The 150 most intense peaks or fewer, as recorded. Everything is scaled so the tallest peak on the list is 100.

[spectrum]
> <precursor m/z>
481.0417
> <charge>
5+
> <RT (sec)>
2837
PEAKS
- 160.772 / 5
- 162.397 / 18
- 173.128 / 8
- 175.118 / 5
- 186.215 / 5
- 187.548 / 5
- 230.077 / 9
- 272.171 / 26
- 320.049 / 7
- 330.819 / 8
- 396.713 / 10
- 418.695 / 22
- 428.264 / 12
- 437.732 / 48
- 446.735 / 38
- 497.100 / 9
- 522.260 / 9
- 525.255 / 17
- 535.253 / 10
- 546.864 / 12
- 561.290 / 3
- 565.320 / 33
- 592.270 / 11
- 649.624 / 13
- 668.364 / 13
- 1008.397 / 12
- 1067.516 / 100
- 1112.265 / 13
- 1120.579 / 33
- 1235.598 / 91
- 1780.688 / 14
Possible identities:
1. SAIRHPETVEDVFDHTYKEK (90%)
Mods: none
Formula: C106H161N29O35
Matched intensity: 64%
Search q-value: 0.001
Protein: stearoyl-CoA 9-desaturase (LOC113055811, A0A6P6L0A5)
Measured neutral mass: 2400.172 Da
Assigned peaks: 428.264 [b4], 437.732 [b8-H2O^2+], 446.735 [b8^2+], 522.260 [int. TYKE], 525.255 [y8-H2O^2+], 565.320 [b5], 668.364 [y5], 1067.516 [y8], 1120.579 [b10], 1235.598 [b11]

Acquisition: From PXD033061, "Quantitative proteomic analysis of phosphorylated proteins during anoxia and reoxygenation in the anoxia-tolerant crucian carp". Species of origin: Carassius carassius. Proteins were proteolysed with trypsin. Spectra from Q Exactive.